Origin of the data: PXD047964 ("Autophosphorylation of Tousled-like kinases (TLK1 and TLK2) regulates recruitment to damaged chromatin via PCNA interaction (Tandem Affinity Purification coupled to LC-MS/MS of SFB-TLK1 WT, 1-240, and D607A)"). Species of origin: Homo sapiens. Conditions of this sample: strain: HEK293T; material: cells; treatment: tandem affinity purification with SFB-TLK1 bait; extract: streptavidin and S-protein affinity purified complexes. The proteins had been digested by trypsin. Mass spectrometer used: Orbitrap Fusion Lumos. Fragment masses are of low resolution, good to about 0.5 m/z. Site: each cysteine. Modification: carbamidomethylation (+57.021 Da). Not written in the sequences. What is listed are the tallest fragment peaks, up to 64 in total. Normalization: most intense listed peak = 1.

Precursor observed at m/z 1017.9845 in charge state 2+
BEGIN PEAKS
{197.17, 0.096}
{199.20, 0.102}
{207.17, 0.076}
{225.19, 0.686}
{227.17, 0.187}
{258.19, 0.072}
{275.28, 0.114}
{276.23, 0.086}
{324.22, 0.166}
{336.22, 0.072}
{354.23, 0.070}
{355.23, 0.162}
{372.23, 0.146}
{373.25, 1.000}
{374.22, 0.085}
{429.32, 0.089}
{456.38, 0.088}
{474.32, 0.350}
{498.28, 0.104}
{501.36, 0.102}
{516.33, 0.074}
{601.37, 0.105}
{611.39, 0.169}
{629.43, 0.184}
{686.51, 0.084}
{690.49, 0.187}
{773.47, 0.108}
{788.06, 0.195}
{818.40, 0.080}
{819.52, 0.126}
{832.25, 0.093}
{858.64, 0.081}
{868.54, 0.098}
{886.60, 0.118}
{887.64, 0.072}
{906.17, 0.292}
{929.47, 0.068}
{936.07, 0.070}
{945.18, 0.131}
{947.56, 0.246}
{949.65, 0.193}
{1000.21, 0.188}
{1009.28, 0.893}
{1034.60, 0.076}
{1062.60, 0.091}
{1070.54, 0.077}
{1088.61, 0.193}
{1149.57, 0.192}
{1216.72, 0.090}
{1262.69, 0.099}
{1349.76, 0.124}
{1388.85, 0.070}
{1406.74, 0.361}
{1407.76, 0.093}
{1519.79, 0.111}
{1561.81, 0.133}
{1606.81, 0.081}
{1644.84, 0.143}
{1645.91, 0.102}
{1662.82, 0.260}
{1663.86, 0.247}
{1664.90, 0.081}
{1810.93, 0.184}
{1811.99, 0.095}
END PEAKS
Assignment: HSFGSLGSLSDKESETPEK
Assignment confidence: firm
Mods: none; Molecular formula: C86H135N23O34; Calculated monoisotopic mass: 2033.9542 Da; Cleavages seen: 17 of 18; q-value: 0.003; Protein's organism: Homo sapiens; Termini: one end was not made by the enzyme
Ion assignments: 373.25 = y3; 1009.28 = p-H2O^2; 225.19 = b2; 1406.74 = y13; 474.32 = y4; 906.17 = y17^2; 1662.82 = b16; 1663.86 = y16; 947.56 = y8; 949.65 = y18^2; 1088.61 = b11; 1149.57 = y10; 690.49 = y6; 629.43 = b6; 1810.93 = y17; 611.39 = b6-H2O; 355.23 = y3-H2O or b3-NH3; 372.23 = b3; 1644.84 = b16-H2O; 1561.81 = b15; 945.18 = b18^2; 819.52 = y7; 1349.76 = y12; 886.60 = b9; 1519.79 = y14; 773.47 = b8; 601.37 = a6; 498.28 = b5-H2O; 1262.69 = y11; 868.54 = b9-H2O; 197.17 = a2; 1811.99 = y17 iso1; 1407.76 = y13 iso1; 1062.60 = y9; 1216.72 = b12; 429.32 = b4; 456.38 = y4-H2O; 276.23 = y2; 374.22 = y3 iso1; 686.51 = b7; 1664.90 = y16 iso1; 1606.81 = y15; 1070.54 = b11-H2O; 207.17 = b2-H2O; 516.33 = b5; 258.19 = y2-H2O; 887.64 = b9 iso1; 354.23 = b3-H2O; 1388.85 = y13-H2O; 936.07 = b18-H2O^2; 929.47 = y8-H2O